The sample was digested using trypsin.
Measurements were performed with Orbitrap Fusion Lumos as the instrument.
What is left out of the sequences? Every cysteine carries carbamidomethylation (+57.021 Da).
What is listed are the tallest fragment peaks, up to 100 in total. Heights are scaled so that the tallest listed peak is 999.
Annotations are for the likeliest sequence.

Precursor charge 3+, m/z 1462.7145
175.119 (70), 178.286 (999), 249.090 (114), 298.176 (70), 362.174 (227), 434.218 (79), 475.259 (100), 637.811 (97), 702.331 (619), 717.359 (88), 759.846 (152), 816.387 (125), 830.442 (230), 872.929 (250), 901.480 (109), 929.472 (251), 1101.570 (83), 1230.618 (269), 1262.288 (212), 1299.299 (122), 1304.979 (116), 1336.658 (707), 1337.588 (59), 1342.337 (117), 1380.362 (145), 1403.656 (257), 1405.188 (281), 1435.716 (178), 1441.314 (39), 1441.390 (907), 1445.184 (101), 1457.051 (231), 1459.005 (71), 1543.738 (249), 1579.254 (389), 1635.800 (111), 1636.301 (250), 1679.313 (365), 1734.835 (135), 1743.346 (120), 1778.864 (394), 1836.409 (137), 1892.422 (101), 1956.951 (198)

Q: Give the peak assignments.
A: 175.119 [y1 +R]; 434.218 [y3 +MQ]; 637.811 [y10++]; 1403.656 [y11 +E]; 702.331 [y11++]; 759.846 [y12++ +D]; 816.387 [y13++ +I]; 872.929 [y14++ +L]; 929.472 [y15++ +L]; 1230.618 [y20++]; 1336.658 [y22++ +PD]; 1405.188 [y23++ +H]; 1543.738 [y25++ +YN]; 1579.254 [y26++ +A]; 1635.800 [y27++ +I]; 1679.313 [y28++ +S]; 1743.346 [y29++ +Q]; 1778.864 [y30++ +A]; 1892.422 [y32++ +NI]; 1342.337 [y34+++ +LQ]; 249.090 [b2 +TM[Oxidation]]; 362.174 [b3 +L]; 475.259 [b4 +L]; 717.359 [b6 +QN]; 830.442 [b7 +I]; 901.480 [b8 +A]; 1734.835 [y29-NH3++]; 298.176 [b3-CH4SO]; 1441.390 [p-CH4SO+++]; 1457.051 [p-NH3+++]; 1636.301 [y27++ isotope]

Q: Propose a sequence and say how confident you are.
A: TM[Oxidation]LLQNIAQSIAYNHPDCVLMVLLIDERPEEVTEMQR [highly likely]